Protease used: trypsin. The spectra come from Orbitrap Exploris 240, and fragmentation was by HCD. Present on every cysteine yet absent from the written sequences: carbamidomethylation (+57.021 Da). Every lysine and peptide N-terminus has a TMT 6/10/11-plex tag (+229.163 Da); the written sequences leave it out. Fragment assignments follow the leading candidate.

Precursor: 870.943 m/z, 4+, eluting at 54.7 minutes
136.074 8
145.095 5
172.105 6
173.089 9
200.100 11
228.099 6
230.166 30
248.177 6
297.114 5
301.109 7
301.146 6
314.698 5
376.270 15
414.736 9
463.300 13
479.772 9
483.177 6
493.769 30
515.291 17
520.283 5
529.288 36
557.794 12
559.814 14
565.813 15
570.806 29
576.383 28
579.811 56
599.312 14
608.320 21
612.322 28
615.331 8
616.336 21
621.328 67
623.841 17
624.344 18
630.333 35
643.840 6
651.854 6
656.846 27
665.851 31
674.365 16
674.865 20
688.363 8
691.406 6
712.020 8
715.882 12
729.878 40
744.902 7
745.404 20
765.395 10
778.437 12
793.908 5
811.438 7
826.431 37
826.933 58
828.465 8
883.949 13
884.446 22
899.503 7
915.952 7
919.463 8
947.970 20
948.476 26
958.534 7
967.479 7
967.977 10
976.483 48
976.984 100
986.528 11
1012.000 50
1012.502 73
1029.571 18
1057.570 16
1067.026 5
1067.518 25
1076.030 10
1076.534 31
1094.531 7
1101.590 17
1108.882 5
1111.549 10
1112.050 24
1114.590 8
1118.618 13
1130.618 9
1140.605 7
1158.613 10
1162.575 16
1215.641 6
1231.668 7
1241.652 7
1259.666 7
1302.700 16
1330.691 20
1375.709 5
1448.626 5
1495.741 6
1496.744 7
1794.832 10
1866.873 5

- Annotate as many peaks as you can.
  * 976.984 = y16++ M+1
* 1012.502 = y17++ M+1
* 621.328 = b10-H2O++
* 826.933 = y12++ M+1
* 579.811 = b9++
* 1012.000 = y17++
* 976.483 = y16++
* 729.878 = b12++
* 826.431 = y12++
* 529.288 = b8++
* 630.333 = b10++
* 665.851 = b11++
* 230.166 = whole tag
* 493.769 = b7++
* 570.806 = b9-H2O++
* 576.383 = y3
* 656.846 = b11-H2O++
* 948.476 = y15++ M+1
* 1067.518 = y18-NH3++
* 1112.050 = y19++ M+1
* 884.446 = y13++ M+1
* 1330.691 = b11
* 947.970 = y15++
* 1029.571 = a8
* 624.344 = y9++ M+1
* 623.841 = y9++
* 1101.590 = y8-NH3
* 1057.570 = b8
* 1302.700 = a11
* 376.270 = y1
* 559.814 = y8++
* 1118.618 = y8
* 463.300 = y2
* 883.949 = y13++
* 778.437 = y5
* 986.528 = b7
* 200.100 = AQ internal
* 765.395 = b13++
* 1076.030 = y18++
* 1158.613 = b9
* 1111.549 = y19++
* 967.977 = y16-NH3++
* 1130.618 = a9
* 414.736 = b5++
* 173.089 = AT internal
* 136.074 = Y immonium
* 828.465 = b5
* 615.331 = y9-NH3++
* 919.463 = y14++
* 688.363 = y10++
* 744.902 = y11++
* 1259.666 = b10
* 301.109 = GGAD internal
* 811.438 = b5-NH3
* 1140.605 = b9-H2O
* 958.534 = a7
* 1241.652 = b10-H2O
* 1231.668 = a10
* 967.479 = y16-H2O++
* 899.503 = b6
* 691.406 = y4
* 301.146 = TAQ internal
* 172.105 = AQ-CO internal
* 145.095 = AT-CO internal
* 793.908 = b14++
* 314.698 = b3++
* 520.283 = b8-H2O++
* 1375.709 = y10
* 1067.026 = y18-H2O++

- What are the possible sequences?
  LREAEASATTAQAGGADYLEQPSRSDLSK (prob. 0.99)

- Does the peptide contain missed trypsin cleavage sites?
  2 altogether: after R2 and R24.

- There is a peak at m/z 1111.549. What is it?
  mz=1111.549; ion=y19++; description=the last 19 residues (AQAGGADYLEQPSRSDLSK), charge 2+

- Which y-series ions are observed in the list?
  y1, y2, y3, y4, y5, y8, y9, y10, y11, y12, y13, y14, y15, y16, y17, y18 and y19.

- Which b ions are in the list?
  b3, b5, b6, b7, b8, b9, b10, b11, b12, b13 and b14.